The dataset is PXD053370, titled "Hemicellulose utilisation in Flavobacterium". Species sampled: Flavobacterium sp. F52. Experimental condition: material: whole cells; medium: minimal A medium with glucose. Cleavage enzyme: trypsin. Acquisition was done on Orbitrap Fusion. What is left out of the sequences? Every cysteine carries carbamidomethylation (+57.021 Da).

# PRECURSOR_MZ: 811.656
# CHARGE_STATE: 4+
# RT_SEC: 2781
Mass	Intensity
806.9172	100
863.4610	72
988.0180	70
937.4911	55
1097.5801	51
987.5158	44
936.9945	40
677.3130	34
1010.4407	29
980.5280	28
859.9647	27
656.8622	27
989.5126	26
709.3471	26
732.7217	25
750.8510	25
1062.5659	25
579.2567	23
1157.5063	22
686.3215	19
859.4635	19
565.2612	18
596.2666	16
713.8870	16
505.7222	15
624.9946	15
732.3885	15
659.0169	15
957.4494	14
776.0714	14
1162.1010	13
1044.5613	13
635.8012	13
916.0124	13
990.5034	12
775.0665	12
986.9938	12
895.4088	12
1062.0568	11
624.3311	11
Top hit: EHTDIIGEDFLTFLGENPLLNSYDIHLK
Confidence: 90%
Elemental formula: C148H223N35O47
Explained intensity: 68%
Bond coverage: 12 of 27
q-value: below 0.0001
Measured neutral mass: 3242.595 Da
Annotated peaks: b9²⁺ (505.7222), b10²⁺ (579.2567), b5 (596.2666), y16³⁺ (624.9946), b11²⁺ (635.8012), y11²⁺ (656.8622), b12-H2O²⁺ (677.3130), b12²⁺ (686.3215), b6 (709.3471), y12²⁺ (713.8870), b13-H2O²⁺ (750.8510), y14²⁺ (806.9172), y15²⁺ (863.4610), b8 (895.4088), y16²⁺ (936.9945), y16²⁺ 13C (937.4911), b17-H2O²⁺ (957.4494), y17²⁺ (987.5158), y17²⁺ 13C (988.0180), y8 (989.5126), b9 (1010.4407), b10 (1157.5063)